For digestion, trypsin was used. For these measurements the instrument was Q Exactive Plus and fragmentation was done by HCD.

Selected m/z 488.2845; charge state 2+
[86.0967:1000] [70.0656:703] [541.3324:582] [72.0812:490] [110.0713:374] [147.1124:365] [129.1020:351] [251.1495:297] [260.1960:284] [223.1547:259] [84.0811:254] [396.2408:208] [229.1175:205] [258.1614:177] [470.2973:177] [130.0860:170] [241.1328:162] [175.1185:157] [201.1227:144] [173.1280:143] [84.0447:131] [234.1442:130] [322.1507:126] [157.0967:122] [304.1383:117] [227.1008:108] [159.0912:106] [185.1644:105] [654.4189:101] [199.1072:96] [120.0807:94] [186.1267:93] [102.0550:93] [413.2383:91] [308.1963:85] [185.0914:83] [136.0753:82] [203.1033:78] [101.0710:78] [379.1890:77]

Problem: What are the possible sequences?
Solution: SPHLPPLSK [secure]

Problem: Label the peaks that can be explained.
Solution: 86.10 immonium L/I, 70.07 immonium P, 541.33 y5, 110.07 immonium H, 147.11 y1, 129.10 y1-H2O, 251.15 internal HL, 223.15 internal HL-CO, 84.08 immonium K-NH3, 396.24 y7^2, 130.09 y1-NH3, 201.12 internal LS, 173.13 internal LS-CO, 234.14 y2, 322.15 b3, 157.10 a2, 304.14 b3-H2O, 654.42 y6, 308.20 internal LPP, 185.09 b2

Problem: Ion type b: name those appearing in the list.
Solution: b2 and b3.

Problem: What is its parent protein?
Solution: OCIA domain-containing protein 2 (Ociad2, Q9D8W7), residues 13 to 21.

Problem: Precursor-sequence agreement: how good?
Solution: -0.5 ppm, based on a calculated m/z of 488.2847.

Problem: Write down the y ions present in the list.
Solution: y1, y2, y5, y6 and y7.